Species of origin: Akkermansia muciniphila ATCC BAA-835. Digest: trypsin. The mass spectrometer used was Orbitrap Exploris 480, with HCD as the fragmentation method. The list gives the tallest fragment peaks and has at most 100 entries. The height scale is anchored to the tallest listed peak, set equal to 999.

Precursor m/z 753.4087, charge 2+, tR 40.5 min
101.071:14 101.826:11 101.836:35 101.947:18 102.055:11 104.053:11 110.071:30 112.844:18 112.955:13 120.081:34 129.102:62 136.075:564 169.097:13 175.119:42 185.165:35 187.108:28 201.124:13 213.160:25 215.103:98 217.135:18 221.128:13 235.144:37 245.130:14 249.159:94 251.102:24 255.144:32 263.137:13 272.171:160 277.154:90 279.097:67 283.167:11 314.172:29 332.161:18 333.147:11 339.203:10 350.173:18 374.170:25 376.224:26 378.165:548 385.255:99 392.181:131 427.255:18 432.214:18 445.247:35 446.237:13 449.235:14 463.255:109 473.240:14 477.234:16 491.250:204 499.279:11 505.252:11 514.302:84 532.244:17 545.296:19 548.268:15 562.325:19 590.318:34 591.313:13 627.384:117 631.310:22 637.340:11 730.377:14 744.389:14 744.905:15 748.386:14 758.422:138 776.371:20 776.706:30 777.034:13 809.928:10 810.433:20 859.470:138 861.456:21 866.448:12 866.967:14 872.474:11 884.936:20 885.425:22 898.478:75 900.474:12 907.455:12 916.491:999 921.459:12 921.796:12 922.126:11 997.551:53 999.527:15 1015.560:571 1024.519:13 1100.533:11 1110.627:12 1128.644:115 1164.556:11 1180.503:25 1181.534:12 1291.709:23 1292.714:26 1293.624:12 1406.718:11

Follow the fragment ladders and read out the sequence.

The neutral mass is 1504.803 Da for the 2+ precursor at m/z 753.4087.

The y series goes from the C-terminus, and its starting value is water plus a proton (19.018):
y1 175.119: +156.101 = R
y2 272.171: +97.052 = P
y3 385.255: +113.084 = L/I
y4 514.302: +129.047 = E
y5 627.384: +113.082 = L/I
y6 758.422: +131.038 = M
y7 859.470: +101.048 = T
y8 916.491: +57.021 = G
y9 1015.560: +99.069 = V
y10 1128.644: +113.084 = L/I
y11 1291.709: +163.065 = Y
Beyond the last y ion, up to the whole peptide (MH+): 214.10 = a gap that may be D + V (this step gives no order)

b series, read from the N-terminus, starting from a proton (1.007):
b2 215.103: +214.096 = a gap that may be D + V (this step gives no order)
b3 378.165: +163.062 = Y
b4 491.250: +113.085 = L/I
b5 590.318: +99.068 = V
b7 748.386: +158.068 = a gap that may be A + S, or G + T (this step gives no order)

What the steps support is {214.096}YLVGTMLELPR; they leave the rest open. L = Leu or Ile.

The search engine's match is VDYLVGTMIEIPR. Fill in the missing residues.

VD accounts for the 214.096 gap (calc. 214.095).
Peptide mass: 1504.796 Da (calculated).

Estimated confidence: very strong
Matched peaks: 175.12 is y1 +R, 272.17 is y2 +P, 385.26 is y3 +I, 514.30 is y4 +E, 627.38 is y5 +I, 758.42 is y6 +M, 859.47 is y7 +T, 916.49 is y8 +G, 1015.56 is y9 +V, 1128.64 is y10 +L, 1291.71 is y11 +Y, 215.10 is b2 +VD, 378.17 is b3 +Y, 491.25 is b4 +L, 590.32 is b5 +V, 748.39 is b7 +GT, 255.14 is y2-17, 898.48 is y8-18, 997.55 is y9-18, 499.28 is y9-18^2, 1110.63 is y10-18, 473.24 is b4-18, 730.38 is b7-18, 187.11 is a2, 350.17 is a3, 463.26 is a4, 562.33 is a5, 185.17 is LV-28 internal, 213.16 is LV internal, 217.14 is MI-28 internal, 245.13 is MI internal, 249.16 is YL-28 internal, 251.10 is DY-28 internal, 277.15 is YL internal, 279.10 is DY internal, 376.22 is YLV internal, 392.18 is DYL internal, 102.06 is Imm-E, 104.05 is Imm-M, 136.08 is Imm-Y, 1292.71 is y11 isotope